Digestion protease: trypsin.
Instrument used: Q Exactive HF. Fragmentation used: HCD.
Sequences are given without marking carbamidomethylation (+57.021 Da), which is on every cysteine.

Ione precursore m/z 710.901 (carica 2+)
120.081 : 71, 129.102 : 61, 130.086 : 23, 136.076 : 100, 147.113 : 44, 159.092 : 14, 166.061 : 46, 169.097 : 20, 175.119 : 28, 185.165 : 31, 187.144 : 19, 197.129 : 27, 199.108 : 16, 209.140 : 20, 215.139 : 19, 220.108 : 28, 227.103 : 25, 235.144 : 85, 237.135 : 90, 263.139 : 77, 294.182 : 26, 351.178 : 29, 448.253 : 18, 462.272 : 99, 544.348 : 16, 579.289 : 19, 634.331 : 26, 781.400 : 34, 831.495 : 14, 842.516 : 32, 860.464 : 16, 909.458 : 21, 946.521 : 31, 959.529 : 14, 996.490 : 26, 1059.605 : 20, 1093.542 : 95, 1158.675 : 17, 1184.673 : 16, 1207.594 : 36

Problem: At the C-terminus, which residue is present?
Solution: Lysine [K].

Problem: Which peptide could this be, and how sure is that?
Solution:
  VHNLDPLAVPAFK - near certain

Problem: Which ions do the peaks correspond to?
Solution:
y4: 462.272
b2: 237.135
F immonium: 120.081
y1-H2O: 129.102
y1: 147.113
y8: 842.516
b3: 351.178
y2: 294.182
y1-NH3: 130.086
a2: 209.140
b5: 579.289
b8: 860.464
y11: 1184.673
b9: 959.529

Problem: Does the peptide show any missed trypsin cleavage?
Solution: Zero.

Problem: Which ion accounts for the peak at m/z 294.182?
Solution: What appears at m/z 294.182 is y2, namely the last 2 residues (FK), charge 1+.